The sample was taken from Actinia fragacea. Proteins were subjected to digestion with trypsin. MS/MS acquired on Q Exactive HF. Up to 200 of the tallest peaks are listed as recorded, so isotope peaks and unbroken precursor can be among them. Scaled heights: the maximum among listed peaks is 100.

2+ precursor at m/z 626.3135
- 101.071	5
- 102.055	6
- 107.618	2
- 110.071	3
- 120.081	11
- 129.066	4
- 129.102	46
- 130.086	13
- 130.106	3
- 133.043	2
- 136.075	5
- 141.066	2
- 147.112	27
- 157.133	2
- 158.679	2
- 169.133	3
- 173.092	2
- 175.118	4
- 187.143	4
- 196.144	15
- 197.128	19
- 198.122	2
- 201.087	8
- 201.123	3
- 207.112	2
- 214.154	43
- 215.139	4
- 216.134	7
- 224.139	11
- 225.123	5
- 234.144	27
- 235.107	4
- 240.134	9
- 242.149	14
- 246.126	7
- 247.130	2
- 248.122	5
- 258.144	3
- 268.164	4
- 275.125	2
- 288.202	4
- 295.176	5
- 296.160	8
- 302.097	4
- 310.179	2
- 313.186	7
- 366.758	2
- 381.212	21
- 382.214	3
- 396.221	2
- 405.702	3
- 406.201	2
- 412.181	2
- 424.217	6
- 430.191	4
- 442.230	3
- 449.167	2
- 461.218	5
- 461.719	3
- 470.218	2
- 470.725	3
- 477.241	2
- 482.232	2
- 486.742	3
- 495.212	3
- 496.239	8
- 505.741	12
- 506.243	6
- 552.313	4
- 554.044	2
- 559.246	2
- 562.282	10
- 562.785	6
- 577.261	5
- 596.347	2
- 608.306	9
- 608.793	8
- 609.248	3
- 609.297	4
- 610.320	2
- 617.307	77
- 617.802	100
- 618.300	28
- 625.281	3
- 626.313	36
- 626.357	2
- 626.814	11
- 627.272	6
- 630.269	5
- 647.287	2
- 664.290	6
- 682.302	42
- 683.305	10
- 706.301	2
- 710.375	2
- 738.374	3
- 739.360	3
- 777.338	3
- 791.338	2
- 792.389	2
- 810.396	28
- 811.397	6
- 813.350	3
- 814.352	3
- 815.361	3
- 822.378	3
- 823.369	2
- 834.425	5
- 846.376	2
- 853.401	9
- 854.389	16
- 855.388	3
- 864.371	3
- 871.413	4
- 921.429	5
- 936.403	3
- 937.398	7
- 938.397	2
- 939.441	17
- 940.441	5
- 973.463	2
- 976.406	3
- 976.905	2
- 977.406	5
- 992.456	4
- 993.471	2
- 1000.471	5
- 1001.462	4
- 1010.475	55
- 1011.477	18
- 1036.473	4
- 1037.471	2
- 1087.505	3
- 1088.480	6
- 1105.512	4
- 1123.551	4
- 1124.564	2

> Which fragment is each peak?
mz,ion
101.071,a1
102.055,E immonium
120.081,F immonium
129.102,y1-H2O
130.086,y1-NH3
130.106,y1-H2O M+1
147.112,y1
173.092,int AE-CO
201.087,int AE
207.112,int FS-CO
214.154,a2
216.134,y2-H2O
224.139,b2-H2O
225.123,b2-NH3
234.144,y2
235.107,int FS
240.134,int EK-H2O
242.149,b2
258.144,int EK
295.176,b3-H2O
296.160,b3-NH3
302.097,int GED
313.186,b3
381.212,y3
382.214,y3 M+1
405.702,y7^2+
406.201,y7^2+ M+1
424.217,b4-H2O
430.191,int KGED
442.230,b4
449.167,int GEDF
461.218,y8-H2O^2+
461.719,y8-H2O^2+ M+1
470.218,y8^2+
496.239,y4
505.741,y9^2+
506.243,y9^2+ M+1
552.313,b5-H2O
562.282,y10^2+
562.785,y10^2+ M+1
610.320,b6-NH3
617.307,precursor-H2O^2+
617.802,precursor-NH3^2+
618.300,precursor-NH3^2+ M+1
626.313,precursor^2+
626.814,precursor^2+ M+1
664.290,y6-H2O
682.302,y6
683.305,y6 M+1
738.374,b7-H2O
739.360,b7-NH3
792.389,y7-H2O
810.396,y7
811.397,y7 M+1
853.401,b8-H2O
854.389,b8-NH3
855.388,b8-NH3 M+1
871.413,b8
921.429,y8-H2O
939.441,y8
940.441,y8 M+1
992.456,y9-H2O
1000.471,b9-H2O
1001.462,b9-NH3
1010.475,y9
1011.477,y9 M+1
1087.505,b10-H2O
1088.480,b10-NH3
1105.512,b10
1123.551,y10
1124.564,y10 M+1

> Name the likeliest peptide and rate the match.
#1 QLAEKGEDFSK (secure, 99%)

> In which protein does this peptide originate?
Uncharacterized protein LOC116306116 (LOC116306116, A0A6P8IXB5, Actinia tenebrosa), residues 85 to 95.

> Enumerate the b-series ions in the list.
b2, b3, b4, b8 and b10.